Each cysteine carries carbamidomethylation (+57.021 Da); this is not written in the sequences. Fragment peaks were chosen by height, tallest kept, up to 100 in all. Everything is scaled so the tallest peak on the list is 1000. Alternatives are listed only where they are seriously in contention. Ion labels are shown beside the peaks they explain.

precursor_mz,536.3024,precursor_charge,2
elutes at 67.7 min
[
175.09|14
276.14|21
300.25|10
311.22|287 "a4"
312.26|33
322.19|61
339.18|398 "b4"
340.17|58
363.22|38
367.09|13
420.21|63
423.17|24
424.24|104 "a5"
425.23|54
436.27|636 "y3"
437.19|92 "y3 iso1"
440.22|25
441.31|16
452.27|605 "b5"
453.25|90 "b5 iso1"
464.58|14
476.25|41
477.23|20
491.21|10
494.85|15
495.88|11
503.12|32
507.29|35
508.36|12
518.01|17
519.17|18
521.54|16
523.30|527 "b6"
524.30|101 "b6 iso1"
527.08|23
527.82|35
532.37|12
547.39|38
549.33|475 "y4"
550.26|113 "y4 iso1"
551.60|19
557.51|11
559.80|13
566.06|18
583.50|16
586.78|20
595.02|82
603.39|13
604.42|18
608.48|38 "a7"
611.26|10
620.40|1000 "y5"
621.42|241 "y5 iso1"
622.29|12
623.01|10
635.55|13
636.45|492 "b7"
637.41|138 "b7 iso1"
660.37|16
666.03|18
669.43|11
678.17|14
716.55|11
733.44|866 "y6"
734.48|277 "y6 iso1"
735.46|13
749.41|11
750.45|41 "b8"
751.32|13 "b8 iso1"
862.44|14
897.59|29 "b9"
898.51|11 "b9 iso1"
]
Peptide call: (-17.03)-QAGVIAINFR
Confidence: 99%
Other possibilities: nothing close
Elemental formula: C49H78N14O13 | Calculated mass: 1070.5873 Da | Explained intensity: 85% | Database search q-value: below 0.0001 | Protein: DNA gyrase subunit A (gyrA, U1FDX8) | Taxon: Cutibacterium granulosum | Measured neutral mass: 1070.590 Da

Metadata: The sample comes from Cutibacterium granulosum DSM 20700. Enzyme: trypsin. The measurements used Orbitrap Fusion Lumos as the mass spectrometer and CID for fragmentation. Fragments were measured at unit resolution, so match them within 0.5 m/z.